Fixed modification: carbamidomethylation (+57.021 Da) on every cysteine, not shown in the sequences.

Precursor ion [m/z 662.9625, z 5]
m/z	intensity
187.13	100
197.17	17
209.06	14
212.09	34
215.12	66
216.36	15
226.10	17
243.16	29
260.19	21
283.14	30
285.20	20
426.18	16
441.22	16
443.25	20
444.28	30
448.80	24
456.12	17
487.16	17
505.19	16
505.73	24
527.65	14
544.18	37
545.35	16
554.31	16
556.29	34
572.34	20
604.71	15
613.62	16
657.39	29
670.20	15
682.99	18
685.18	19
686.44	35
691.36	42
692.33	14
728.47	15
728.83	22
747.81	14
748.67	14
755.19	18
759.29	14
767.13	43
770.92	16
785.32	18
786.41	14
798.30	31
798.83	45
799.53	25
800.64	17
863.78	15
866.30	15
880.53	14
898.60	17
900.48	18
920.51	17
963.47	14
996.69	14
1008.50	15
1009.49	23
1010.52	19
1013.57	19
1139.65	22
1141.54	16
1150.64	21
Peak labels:
260.19 y2 +IK
487.16 y4 +NI
544.18 y5 +G
657.39 y6 +L
1010.52 y9 +DHT
505.73 y9 2+
1139.65 y10 +E
691.36 y12 2+ +NK
798.83 y14 2+ +TI
1008.50 y17 2+ +CLF
767.13 y20 3+ +PNA
215.12 b2 +IT
1013.57 b9
556.29 b10 2+ +P
243.16 y2-NH3
187.13 a2
545.35 y5 M+1
Ranking:
1. ITINKDTKVPNACLFTINKEDHTLGNIIK	99%
Mods: only the fixed ones | Share of listed intensity explained: 40% | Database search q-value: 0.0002 | Observed mass: 3309.776 Da

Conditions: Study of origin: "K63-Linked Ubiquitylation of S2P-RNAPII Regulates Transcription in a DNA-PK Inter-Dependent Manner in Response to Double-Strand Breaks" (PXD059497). The analysed material came from Homo sapiens. The sample: strain: U2OS; material: cell lysate immunoprecipitate; treatment: neocarzinostatin; time: 2 h; antibody: S2P-RNAPII; extract: immunoprecipitation, on-bead digestion. Digest: trypsin. Which instrument and fragmentation? Orbitrap Fusion Lumos and HCD. The fragment scans are low resolution (about ±0.5 m/z).